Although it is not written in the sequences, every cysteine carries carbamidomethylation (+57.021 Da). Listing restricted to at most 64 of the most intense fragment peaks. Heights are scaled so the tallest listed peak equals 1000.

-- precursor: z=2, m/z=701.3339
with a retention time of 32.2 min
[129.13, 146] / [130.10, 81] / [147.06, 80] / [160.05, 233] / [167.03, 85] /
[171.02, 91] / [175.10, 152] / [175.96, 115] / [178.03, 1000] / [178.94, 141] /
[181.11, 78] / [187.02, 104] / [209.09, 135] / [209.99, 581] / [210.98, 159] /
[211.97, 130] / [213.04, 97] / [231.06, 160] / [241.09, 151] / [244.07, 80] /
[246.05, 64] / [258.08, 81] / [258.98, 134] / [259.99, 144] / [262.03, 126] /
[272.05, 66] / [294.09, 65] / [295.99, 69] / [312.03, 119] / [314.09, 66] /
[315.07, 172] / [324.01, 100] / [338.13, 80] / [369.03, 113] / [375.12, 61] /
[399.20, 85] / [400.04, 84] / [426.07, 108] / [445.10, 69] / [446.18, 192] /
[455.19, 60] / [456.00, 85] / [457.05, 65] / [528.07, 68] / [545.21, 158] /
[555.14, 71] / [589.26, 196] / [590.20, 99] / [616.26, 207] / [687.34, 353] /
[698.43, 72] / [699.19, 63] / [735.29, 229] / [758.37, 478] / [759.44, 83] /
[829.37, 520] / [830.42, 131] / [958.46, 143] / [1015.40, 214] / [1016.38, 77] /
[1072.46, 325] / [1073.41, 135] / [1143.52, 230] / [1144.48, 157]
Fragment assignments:
175.10: y1 +R
375.12: y3 +AE
446.18: y4 +A
545.21: y5 +V
616.26: y6 +A
687.34: y7 +A
758.37: y8 +A
829.37: y9 +A
958.46: y10 +E
1015.40: y11 +G
1072.46: y12 +G
1143.52: y13 +A
258.98: b2 +EE
241.09: b2-H2O
312.03: b3-H2O
369.03: b4-H2O
426.07: b5-H2O
555.14: b6-H2O
231.06: a2
759.44: y8 isotope
830.42: y9 isotope
1016.38: y11 isotope
1073.41: y12 isotope
1144.48: y13 isotope
Match: EEAGGEAAAAVAAER [very strong]
Monoisotopic mass: 1400.6532 Da
Intensity explained: 45%
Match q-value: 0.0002
Order taken from the database: A13-E14

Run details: Proteins were subjected to digestion with trypsin. Fragmented using HCD. Expect fragment mass errors of up to 0.5 m/z.